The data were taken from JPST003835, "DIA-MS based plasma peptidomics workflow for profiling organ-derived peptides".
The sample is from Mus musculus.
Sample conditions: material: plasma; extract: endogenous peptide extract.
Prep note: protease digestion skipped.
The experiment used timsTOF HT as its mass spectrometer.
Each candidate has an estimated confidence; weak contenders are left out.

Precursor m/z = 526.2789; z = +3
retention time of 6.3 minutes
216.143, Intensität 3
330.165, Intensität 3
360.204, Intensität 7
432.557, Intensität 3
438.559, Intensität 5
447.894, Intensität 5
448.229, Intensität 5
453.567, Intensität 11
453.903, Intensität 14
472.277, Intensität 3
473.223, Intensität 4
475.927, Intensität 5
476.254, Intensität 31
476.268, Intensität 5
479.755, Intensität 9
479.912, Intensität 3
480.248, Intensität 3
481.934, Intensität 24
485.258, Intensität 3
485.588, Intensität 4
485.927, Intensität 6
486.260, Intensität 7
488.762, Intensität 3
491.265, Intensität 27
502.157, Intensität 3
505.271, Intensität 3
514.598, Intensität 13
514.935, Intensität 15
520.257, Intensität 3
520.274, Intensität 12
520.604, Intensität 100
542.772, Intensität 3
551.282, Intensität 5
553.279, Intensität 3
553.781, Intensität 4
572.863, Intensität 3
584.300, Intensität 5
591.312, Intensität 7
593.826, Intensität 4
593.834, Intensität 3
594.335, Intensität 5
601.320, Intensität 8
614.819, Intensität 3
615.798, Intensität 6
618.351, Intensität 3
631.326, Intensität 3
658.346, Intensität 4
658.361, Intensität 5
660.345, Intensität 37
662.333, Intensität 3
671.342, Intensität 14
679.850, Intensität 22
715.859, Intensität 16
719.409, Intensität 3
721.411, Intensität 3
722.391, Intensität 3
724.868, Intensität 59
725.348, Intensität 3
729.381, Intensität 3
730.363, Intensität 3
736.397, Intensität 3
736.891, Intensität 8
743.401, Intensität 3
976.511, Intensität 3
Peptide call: KETIEQEKRSEIS [99%]
Mods: none | Formula: C65H113N19O26 | Precursor mass error: +2.8 ppm | Explained intensity: 54% | Bonds covered: 9 of 12 | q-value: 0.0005 | Protein: Thymosin beta-10 (Tmsb10, Q6ZWY8) | Protein positions: 32-44
Assignments:
  330.165 y3-H2O
  360.204 y6++
  472.277 b4
  473.223 int ETIE
  479.755 y8-H2O++
  480.248 y8-NH3++
  488.762 y8++
  520.274 parent-H2O+++
  520.604 parent-NH3+++
  553.279 y9++
  584.300 b5-NH3
  591.312 y5
  601.320 b5
  660.345 y11++
  671.342 b11-NH3++
  679.850 b11++
  715.859 y12-H2O++
  719.409 y6
  724.868 y12++
  729.381 b6
  736.397 b12++
  976.511 y8